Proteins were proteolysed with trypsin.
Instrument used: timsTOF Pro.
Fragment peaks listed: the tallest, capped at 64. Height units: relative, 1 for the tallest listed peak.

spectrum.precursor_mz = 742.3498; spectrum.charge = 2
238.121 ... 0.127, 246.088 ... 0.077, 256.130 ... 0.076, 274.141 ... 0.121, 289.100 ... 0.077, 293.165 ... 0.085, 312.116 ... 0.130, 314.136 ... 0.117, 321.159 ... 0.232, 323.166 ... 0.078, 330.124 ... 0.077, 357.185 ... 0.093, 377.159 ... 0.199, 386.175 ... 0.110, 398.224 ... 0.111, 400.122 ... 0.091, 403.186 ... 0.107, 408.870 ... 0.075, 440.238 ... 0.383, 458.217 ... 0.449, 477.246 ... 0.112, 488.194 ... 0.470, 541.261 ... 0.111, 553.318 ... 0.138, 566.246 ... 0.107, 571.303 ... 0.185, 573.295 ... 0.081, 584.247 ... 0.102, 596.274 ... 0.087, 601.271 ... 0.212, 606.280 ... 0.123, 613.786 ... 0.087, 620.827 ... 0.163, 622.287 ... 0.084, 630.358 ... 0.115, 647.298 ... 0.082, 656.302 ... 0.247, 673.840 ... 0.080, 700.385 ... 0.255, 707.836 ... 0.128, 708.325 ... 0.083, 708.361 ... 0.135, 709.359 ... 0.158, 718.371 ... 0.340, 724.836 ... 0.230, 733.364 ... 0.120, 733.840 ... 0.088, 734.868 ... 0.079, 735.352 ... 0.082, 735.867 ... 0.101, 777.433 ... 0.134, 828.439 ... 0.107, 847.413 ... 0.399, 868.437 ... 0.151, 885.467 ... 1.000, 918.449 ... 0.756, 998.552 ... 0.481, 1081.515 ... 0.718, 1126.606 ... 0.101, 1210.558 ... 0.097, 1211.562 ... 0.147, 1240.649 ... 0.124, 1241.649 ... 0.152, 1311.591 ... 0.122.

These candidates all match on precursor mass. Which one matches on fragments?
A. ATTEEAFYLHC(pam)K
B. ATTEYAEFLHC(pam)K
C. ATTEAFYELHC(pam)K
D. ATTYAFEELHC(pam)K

B. Matched b and y ions by option: 10 for A, 13 for B, 10 for C and 7 for D.

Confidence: near certain
Annotated peaks:
256.130 → b3-H2O
274.141 → b3
321.159 → y2
403.186 → b4
458.217 → y3
541.261 → y8++
566.246 → b5
571.303 → y4
647.298 → y10-H2O++
656.302 → y10++
718.371 → y5
733.840 → precursor-NH3++
847.413 → y6
918.449 → y7
1081.515 → y8
1210.558 → y9